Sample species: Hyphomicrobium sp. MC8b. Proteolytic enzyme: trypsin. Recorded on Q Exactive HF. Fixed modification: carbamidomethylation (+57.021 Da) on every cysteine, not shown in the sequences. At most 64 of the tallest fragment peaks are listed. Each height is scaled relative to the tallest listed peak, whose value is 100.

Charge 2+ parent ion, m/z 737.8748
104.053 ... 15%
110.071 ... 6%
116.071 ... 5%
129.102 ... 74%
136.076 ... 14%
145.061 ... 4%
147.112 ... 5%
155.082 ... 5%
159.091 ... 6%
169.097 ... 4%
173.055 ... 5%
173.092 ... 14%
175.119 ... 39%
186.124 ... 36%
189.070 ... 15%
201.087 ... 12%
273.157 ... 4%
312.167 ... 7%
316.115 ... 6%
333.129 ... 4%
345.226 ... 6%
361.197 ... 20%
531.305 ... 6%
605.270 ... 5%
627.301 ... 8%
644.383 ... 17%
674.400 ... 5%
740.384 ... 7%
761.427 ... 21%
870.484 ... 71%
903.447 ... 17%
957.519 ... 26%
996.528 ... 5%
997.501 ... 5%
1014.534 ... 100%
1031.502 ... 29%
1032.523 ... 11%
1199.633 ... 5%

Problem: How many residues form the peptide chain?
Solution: It has 14 residues.

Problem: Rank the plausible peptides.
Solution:
1. MGSGKGSPELWVAR 99%

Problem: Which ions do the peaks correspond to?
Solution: [(104.053, "immonium M"), (145.061, "int(GS)"), (159.091, "immonium W"), (175.119, "y1"), (186.124, "int(GK)"), (189.070, "b2"), (273.157, "int(SGK)"), (333.129, "b4"), (345.226, "y3"), (531.305, "y4"), (605.270, "b7"), (644.383, "y5"), (870.484, "y7"), (957.519, "y8"), (996.528, "y9-H2O"), (997.501, "y9-NH3"), (1014.534, "y9")]

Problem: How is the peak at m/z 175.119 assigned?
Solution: That peak, m/z 175.119, is y1: the last residue (R), charge 1+.

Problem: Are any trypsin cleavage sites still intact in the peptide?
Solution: 1 missed, following K5.

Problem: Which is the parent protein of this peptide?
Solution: Large ribosomal subunit protein uL16 (rplP, A0A1I7NCS0, Hyphomicrobium facile), residues 83 to 96 (not unique: other genes encoding it, 1).

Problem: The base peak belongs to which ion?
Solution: That peak, m/z 1014.534, is y9: the last 9 residues (GSPELWVAR), charge 1+.